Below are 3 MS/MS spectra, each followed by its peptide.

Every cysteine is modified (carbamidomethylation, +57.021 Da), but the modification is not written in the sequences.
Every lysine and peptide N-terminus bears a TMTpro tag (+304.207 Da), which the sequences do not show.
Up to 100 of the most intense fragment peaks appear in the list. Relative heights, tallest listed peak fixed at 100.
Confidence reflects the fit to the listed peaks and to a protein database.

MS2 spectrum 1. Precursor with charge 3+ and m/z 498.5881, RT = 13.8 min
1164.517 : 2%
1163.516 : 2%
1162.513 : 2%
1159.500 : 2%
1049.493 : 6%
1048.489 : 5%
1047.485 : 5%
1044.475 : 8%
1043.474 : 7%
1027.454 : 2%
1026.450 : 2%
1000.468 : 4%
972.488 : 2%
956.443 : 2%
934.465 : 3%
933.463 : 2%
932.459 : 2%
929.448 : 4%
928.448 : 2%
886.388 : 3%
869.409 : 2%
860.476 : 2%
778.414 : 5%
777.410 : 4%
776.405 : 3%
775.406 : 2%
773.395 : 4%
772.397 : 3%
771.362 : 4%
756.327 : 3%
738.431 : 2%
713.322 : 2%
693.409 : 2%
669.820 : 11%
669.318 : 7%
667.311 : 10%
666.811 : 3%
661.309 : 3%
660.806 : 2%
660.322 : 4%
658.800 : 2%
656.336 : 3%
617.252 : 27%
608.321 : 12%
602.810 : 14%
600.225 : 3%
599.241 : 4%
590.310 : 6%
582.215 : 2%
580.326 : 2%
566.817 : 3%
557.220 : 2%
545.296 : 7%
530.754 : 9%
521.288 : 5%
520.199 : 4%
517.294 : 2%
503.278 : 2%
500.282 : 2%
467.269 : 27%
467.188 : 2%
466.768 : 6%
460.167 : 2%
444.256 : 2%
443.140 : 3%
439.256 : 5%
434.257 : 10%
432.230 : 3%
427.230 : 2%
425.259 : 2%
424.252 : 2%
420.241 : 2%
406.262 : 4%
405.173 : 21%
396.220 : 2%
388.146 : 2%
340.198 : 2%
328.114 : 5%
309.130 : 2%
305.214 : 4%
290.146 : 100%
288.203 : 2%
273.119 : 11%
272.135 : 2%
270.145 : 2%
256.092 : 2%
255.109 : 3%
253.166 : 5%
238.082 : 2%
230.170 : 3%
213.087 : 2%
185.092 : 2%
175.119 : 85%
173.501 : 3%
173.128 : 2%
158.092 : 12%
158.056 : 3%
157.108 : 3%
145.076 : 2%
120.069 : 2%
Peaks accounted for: 175.12 = y1 +R, 290.15 = y2 +D, 405.17 = y3 +D, 520.20 = y4 +D, 617.25 = y5 +P, 309.13 = y5++, 530.75 = y9++, 434.26 = b1 +E, 521.29 = b2 +S, 608.32 = b3 +S, 439.26 = b5++ +LR, 545.30 = b7++ +PD, 602.81 = b8++ +D, 660.32 = b9++ +D, 157.11 = y1-H2O, 158.09 = y1-NH3, 272.14 = y2-H2O, 273.12 = y2-NH3, 388.15 = y3-NH3, 599.24 = y5-H2O, 600.23 = y5-NH3, 756.33 = y6-NH3, 869.41 = y7-NH3, 956.44 = y8-NH3, 1043.47 = y9-NH3, 503.28 = b2-H2O, 590.31 = b3-H2O, 860.48 = b5-NH3, 406.26 = a1, 580.33 = a3, 185.09 = int(PD-CO), 213.09 = int(PD), 328.11 = int(PDD), 443.14 = int(PDDD), 444.26 = int(SSLR), 305.21 = whole tag, 1044.48 = y9-NH3 isotope
Peptide call: ESSLRPDDDR (firm)
Mods: only the fixed ones
Molecular formula: C54[13C]7H101N17[15N]2O24
Intensity explained: 65%
Backbone bonds with an ion: 8 of 9
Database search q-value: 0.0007

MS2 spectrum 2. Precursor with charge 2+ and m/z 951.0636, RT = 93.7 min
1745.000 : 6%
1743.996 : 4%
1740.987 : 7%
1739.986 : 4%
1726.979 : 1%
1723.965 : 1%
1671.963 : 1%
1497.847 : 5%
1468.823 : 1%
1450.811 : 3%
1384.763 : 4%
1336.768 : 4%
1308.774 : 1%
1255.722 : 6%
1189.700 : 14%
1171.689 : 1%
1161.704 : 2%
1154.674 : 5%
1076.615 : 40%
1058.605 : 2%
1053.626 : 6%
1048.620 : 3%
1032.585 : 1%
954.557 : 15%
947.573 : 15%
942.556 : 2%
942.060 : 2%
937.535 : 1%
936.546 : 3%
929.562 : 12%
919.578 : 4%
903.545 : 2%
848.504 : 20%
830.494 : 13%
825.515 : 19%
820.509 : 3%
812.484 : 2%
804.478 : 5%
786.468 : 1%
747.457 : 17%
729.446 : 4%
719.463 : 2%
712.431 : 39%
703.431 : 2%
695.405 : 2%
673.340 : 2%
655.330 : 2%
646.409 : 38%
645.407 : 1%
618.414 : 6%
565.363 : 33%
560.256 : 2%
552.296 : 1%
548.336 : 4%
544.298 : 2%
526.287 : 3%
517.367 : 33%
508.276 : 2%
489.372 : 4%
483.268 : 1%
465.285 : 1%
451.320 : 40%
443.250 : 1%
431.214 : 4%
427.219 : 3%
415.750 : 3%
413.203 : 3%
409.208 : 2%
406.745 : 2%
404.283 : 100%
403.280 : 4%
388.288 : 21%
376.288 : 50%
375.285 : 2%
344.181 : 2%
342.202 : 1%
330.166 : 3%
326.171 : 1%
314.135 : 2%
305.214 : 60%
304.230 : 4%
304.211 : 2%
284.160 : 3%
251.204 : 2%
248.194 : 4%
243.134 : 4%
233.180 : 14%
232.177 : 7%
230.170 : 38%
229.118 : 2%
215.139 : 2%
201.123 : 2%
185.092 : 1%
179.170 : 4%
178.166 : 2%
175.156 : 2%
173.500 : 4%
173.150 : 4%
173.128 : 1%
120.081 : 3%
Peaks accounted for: 451.32 = y1 +K, 565.36 = y2 +N, 712.43 = y3 +F, 825.52 = y4 +I, 954.56 = y5 +E, 1053.63 = y6 +V, 1154.67 = y7 +T, 1255.72 = y8 +T, 1384.76 = y9 +E, 1497.85 = y10 +L, 404.28 = b1 +V, 517.37 = b2 +L, 646.41 = b3 +E, 747.46 = b4 +T, 848.50 = b5 +T, 947.57 = b6 +V, 1076.62 = b7 +E, 1189.70 = b8 +I, 1336.77 = b9 +F, 1450.81 = b10 +N, 548.34 = y2-NH3, 695.41 = y3-NH3, 936.55 = y5-H2O, 937.54 = y5-NH3, 729.45 = b4-H2O, 830.49 = b5-H2O, 929.56 = b6-H2O, 1058.61 = b7-H2O, 1171.69 = b8-H2O, 376.29 = a1, 489.37 = a2, 618.41 = a3, 719.46 = a4, 820.51 = a5, 919.58 = a6, 1048.62 = a7, 1161.70 = a8, 1308.77 = a9, 942.06 = p-H2O++, 942.56 = p-NH3++, 173.13 = int(TV-CO), 201.12 = int(TV), 215.14 = int(LE-CO), 229.12 = int(VE), 243.13 = int(LE), 326.17 = int(LET-H2O), 330.17 = int(TVE), 342.20 = int(VEI), 344.18 = int(LET), 431.21 = int(ETTV), 443.25 = int(TVEI), 120.08 = imm F, 305.21 = whole tag
Peptide call: VLETTVEIFNK (firm)
Mods: only the fixed ones
Molecular formula: C75[13C]14H147N15[15N]4O25
Intensity explained: 78%
Backbone bonds with an ion: 10 of 10
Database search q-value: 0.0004

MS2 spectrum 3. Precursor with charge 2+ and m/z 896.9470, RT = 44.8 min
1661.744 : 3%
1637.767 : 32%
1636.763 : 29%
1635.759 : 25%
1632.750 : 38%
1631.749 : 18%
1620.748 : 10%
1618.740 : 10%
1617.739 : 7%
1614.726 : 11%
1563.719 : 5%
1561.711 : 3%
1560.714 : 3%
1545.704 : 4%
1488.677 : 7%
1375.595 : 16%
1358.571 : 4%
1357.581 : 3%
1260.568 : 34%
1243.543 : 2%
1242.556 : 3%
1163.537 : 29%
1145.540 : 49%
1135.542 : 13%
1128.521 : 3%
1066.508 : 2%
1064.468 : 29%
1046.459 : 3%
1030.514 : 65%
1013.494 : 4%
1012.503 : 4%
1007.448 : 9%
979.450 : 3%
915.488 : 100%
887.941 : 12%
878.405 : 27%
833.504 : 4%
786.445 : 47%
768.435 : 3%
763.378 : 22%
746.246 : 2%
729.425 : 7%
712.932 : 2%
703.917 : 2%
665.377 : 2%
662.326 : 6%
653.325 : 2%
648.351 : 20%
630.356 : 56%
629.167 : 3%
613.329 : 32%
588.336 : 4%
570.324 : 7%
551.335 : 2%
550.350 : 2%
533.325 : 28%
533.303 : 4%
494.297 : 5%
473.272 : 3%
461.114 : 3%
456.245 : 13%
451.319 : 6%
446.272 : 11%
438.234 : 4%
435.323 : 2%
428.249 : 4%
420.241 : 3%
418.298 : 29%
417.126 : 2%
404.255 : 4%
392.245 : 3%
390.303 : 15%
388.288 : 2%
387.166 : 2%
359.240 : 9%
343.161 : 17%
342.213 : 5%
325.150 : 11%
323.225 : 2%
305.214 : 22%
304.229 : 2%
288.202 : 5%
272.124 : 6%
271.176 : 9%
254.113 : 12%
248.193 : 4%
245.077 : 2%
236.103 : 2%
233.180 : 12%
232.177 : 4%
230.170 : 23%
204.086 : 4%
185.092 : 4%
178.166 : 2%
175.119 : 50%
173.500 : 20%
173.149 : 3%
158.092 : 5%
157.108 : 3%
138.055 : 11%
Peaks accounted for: 175.12 = y1 +R, 288.20 = y2 +L, 359.24 = y3 +A, 446.27 = y4 +S, 533.30 = y5 +S, 630.36 = y6 +P, 729.43 = y7 +V, 786.45 = y8 +G, 915.49 = y9 +E, 1030.51 = y10 +D, 1145.54 = y11 +D, 1375.60 = y13 +DD, 418.30 = b1 +L, 533.33 = b2 +D, 648.35 = b3 +D, 763.38 = b4 +D, 878.41 = b5 +D, 1007.45 = b6 +E, 1064.47 = b7 +G, 1163.54 = b8 +V, 157.11 = y1-H2O, 158.09 = y1-NH3, 271.18 = y2-NH3, 342.21 = y3-NH3, 613.33 = y6-NH3, 768.44 = y8-H2O, 1012.50 = y10-H2O, 1013.49 = y10-NH3, 1128.52 = y11-NH3, 1242.56 = y12-H2O, 1243.54 = y12-NH3, 1357.58 = y13-H2O, 1358.57 = y13-NH3, 1046.46 = b7-H2O, 390.30 = a1, 979.45 = a6, 1135.54 = a8, 887.94 = p-H2O++, 185.09 = int(PS), 245.08 = int(DE), 254.11 = int(PSS-H2O), 272.12 = int(PSS), 343.16 = int(PSSA), 417.13 = int(DDEG), 456.25 = int(PSSAL), 461.11 = int(DDDD), 305.21 = whole tag
Peptide call: LDDDDEGVPSSALR (firm)
Mods: only the fixed ones
Molecular formula: C68[13C]7H122N18[15N]2O30
Intensity explained: 66%
Backbone bonds with an ion: 13 of 13
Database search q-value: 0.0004

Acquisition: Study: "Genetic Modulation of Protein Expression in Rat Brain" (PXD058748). Sample origin: Rattus norvegicus. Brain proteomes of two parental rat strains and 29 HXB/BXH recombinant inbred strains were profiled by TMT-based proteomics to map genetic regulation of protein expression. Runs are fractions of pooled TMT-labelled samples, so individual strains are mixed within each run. Sample conditions: material: whole brain. enzyme=trypsin. Mass spectrometer: Orbitrap Fusion. Fragmentation method: HCD.